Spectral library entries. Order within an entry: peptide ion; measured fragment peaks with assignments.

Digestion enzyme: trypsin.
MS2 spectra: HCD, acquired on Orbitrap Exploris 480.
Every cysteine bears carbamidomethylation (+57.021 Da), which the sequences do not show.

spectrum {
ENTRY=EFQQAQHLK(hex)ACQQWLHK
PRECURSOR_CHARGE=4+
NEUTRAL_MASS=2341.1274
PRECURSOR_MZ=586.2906
Peak m/z	I(rel)	Ion
1070.514	8.1	y8+
895.499	16.8
878.477	8.2
857.462	7.8
816.392	8.0
805.908	15.6	y11++
797.399	10.2	y11-NH3++
767.441	20.4
744.441	11.3
739.864	8.3
683.673	21.6
680.839	7.4	y9++
678.331	24.9
678.000	16.7
677.669	11.9
672.327	12.5	b10++
671.989	8.8
669.809	7.9
640.985	27.8
640.657	8.6
635.314	17.5
634.981	13.6
631.351	12.2
630.330	8.0
603.973	8.7	y13+++
598.299	6.8
583.337	10.2	y4+
574.623	9.4
574.292	7.4
568.287	25.6
562.282	14.0
558.284	31.2
530.280	6.8
529.785	10.4
483.579	8.0
439.739	6.8
397.255	9.1	y3+
387.165	20.3	b3-H2O+
372.224	10.9
284.171	26.3	y2+
277.154	11.6
276.134	11.9
266.161	14.1	y2-H2O+
259.107	24.7	b2-H2O+
251.151	8.2
249.159	32.1
249.123	29.9	a2+
244.166	17.2
240.097	10.9
231.112	100.0
230.077	8.9
200.103	9.4
197.128	15.4
186.091	7.8
175.119	8.6
159.091	12.8	immonium W
156.076	7.4
147.112	23.4	y1+
136.075	23.0
130.086	13.6	y1-NH3+
129.102	16.8	y1-H2O+
129.066	12.8
120.081	69.3	immonium F
110.071	53.6	immonium H
}
Estimated confidence: fairly high